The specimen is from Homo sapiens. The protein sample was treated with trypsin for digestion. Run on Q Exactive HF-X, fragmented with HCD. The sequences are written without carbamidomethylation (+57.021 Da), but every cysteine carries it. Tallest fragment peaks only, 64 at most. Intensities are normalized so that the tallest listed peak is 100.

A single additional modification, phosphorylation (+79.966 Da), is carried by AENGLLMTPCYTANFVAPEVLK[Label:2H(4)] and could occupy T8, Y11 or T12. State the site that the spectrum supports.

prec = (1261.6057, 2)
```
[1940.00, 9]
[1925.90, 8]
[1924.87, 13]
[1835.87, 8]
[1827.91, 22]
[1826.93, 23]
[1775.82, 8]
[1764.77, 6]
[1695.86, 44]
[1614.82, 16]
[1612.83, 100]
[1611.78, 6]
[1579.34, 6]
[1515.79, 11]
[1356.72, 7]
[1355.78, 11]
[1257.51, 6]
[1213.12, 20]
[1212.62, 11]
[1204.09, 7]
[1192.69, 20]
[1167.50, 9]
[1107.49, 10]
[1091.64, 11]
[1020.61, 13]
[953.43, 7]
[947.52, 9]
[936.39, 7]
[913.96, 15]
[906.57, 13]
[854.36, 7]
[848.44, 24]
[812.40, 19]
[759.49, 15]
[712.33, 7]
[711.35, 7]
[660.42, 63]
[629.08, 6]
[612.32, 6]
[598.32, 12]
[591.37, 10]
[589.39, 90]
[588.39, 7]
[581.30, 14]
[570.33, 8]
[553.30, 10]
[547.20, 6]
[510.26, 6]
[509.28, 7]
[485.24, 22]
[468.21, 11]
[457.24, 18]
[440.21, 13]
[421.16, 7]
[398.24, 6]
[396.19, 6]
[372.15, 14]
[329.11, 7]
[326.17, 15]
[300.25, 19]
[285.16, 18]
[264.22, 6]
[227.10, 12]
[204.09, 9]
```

It is on T8, making the peptide AENGLLMT[Phospho]PCYTANFVAPEVLK[Label:2H(4)]. y13 at 1515.79 and y14 at 1612.83: consistent with T8, not with Y11. y11 at 1192.69, y13 at 1515.79 and y14 at 1612.83 can be matched with the modification on T8, but not with it on T12.

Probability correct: 0.99
Peaks accounted for: {"264.22": "y2", "589.39": "y5", "660.42": "y6", "759.49": "y7", "906.57": "y8", "1020.61": "y9", "1091.64": "y10", "1192.69": "y11", "1515.79": "y13", "1612.83": "y14", "1924.87": "y16", "372.15": "b4", "485.24": "b5", "598.32": "b6", "1695.86": "y15-H3PO4", "1775.82": "y15-H2O", "848.44": "y15-H3PO4²⁺", "1826.93": "y16-H3PO4", "913.96": "y16-H3PO4²⁺", "1940.00": "y17-H3PO4", "468.21": "b5-NH3", "581.30": "b6-NH3", "711.35": "b7-H2O", "712.33": "b7-NH3", "812.40": "b8-H3PO4", "1835.87": "b17-H3PO4", "457.24": "a5", "570.33": "a6", "1212.62": "parent-H3PO4²⁺", "227.10": "internal-PE", "285.16": "internal-NGL", "326.17": "internal-PEV", "398.24": "internal-NGLL", "421.16": "internal-PCY", "1213.12": "parent-H3PO4²⁺ M+1"}